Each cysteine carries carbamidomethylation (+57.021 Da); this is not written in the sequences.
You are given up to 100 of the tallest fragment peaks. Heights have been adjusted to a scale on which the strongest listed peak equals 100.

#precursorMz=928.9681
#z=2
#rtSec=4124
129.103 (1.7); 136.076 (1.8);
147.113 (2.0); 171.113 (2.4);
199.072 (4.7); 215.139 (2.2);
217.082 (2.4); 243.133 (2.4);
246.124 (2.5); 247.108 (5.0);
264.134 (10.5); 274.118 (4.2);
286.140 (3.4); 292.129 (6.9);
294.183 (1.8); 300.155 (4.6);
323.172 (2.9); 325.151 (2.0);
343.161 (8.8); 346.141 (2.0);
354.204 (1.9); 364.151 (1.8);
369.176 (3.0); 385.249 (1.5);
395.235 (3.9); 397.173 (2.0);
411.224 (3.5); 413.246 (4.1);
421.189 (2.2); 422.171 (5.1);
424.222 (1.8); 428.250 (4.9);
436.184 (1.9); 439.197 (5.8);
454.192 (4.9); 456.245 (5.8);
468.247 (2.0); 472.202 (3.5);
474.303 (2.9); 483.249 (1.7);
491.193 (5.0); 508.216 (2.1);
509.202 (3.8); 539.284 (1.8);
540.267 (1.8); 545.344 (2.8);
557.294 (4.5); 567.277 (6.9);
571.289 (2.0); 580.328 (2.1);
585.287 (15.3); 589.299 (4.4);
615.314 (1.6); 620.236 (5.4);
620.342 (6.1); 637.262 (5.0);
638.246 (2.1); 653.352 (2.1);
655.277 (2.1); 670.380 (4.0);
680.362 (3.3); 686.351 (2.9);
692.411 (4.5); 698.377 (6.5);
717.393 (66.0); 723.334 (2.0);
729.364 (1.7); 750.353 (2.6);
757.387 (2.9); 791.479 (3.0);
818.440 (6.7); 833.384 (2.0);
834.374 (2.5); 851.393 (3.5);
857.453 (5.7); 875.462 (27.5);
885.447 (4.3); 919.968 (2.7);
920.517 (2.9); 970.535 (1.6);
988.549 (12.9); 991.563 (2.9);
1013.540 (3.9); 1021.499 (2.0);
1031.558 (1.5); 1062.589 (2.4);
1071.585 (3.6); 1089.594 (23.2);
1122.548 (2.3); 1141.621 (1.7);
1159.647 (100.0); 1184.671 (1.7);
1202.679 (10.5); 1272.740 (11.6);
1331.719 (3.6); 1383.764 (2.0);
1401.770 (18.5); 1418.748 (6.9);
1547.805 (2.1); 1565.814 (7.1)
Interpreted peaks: 147.113: y1, 294.183: y2, 620.342: y5, 717.393: y6, 818.440: y7, 875.462: y8, 988.549: y9, 1089.594: y10, 1202.679: y11, 1331.719: y12, 1418.748: y13, 1565.814: y14, 292.129: b2, 439.197: b3, 655.277: b5, 129.103: y1-H2O, 857.453: y8-H2O, 970.535: y9-H2O, 1071.585: y10-H2O, 1184.671: y11-H2O, 1547.805: y14-H2O, 274.118: b2-H2O, 421.189: b3-H2O, 422.171: b3-NH3, 508.216: b4-H2O, 509.202: b4-NH3, 637.262: b5-H2O, 638.246: b5-NH3, 750.353: b6-H2O, 851.393: b7-H2O, 1021.499: b9-H2O, 1122.548: b10-H2O, 264.134: a2, 919.968: precursor-H2O++, 171.113: int LG, 199.072: int SE-H2O, 215.139: int IT, 217.082: int SE, 243.133: int EI, 323.172: int PPQ, 346.141: int FSE-H2O, 364.151: int FSE, 424.222: int TPPQ, 571.289: int PPQTF, 136.076: imm Y
Likeliest peptide: QYFSEITLGTPPQTFK
Estimated probability: 90%
Modified residues: none | Elemental formula: C87H129N19O26 | Precursor mass error: -7.5 ppm | Share of listed intensity explained: 47% | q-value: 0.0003 | Taxon: Sordaria macrospora | Measured neutral mass: 1855.922 Da | Termini: one end was not made by the enzyme | Order not fixed by the main ion series: Q1-Y2, P12-T14

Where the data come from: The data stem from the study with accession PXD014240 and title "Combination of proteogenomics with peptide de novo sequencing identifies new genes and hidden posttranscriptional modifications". Sample species: Sordaria macrospora. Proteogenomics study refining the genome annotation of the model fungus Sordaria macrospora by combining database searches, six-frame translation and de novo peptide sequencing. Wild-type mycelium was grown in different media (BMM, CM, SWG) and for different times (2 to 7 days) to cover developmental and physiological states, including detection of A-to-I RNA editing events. Conditions of this sample: strain: R19027 (wild type); genotype: wild type; genome: PRJNA391581; material: mycelium; time: 7 days; medium: BMM liquid medium; method: trypsin digestion, pH 8. The proteins had been digested by trypsin.